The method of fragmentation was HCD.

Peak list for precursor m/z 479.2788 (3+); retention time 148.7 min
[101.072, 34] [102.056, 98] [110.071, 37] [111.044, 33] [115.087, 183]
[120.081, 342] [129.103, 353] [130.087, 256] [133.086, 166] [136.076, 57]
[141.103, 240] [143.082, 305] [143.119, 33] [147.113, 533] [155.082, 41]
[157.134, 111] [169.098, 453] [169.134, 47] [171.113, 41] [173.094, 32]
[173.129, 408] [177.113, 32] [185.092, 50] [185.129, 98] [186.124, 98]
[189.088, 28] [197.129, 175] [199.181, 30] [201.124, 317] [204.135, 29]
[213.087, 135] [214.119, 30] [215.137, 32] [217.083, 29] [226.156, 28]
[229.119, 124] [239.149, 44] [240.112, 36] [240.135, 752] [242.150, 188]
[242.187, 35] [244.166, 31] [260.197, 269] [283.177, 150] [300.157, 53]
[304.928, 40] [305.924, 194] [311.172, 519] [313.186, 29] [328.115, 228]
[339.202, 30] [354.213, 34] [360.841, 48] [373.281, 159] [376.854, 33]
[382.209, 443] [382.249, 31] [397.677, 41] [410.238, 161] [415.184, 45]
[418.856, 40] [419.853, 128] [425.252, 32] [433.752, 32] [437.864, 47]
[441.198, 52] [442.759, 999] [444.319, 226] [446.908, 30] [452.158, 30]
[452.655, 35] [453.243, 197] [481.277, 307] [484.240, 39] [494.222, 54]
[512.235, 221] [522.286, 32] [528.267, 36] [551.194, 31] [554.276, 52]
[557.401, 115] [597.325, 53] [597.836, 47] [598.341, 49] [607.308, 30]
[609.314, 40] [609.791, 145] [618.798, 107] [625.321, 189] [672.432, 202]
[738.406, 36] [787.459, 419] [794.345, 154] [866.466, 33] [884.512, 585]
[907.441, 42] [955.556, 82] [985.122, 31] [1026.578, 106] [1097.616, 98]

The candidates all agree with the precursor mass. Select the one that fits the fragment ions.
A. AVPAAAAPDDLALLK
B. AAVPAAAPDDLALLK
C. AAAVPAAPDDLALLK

Option B: AAVPAAAPDDLALLK. Matched b and y ion counts: 16 for A, 18 for B and 16 for C.

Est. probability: 99%
Fragment annotation: 147.113 = y1, 260.197 = y2, 373.281 = y3, 444.319 = y4, 557.401 = y5, 672.432 = y6, 787.459 = y7, 884.512 = y8, 442.759 = y8++, 955.556 = y9, 1026.578 = y10, 1097.616 = y11, 597.836 = y12++, 143.082 = b2, 242.150 = b3, 339.202 = b4, 410.238 = b5, 481.277 = b6, 129.103 = y1-H2O, 130.087 = y1-NH3, 242.187 = y2-H2O, 433.752 = y8-H2O++, 115.087 = a2, 214.119 = internal AAA, 240.135 = internal PAA, 300.157 = internal DLA, 311.172 = internal PAAA, 328.115 = internal PDD, 415.184 = internal DDLA, 441.198 = internal PDDL, 512.235 = internal PDDLA, 625.321 = internal PDDLAL, 598.341 = y12++ M+1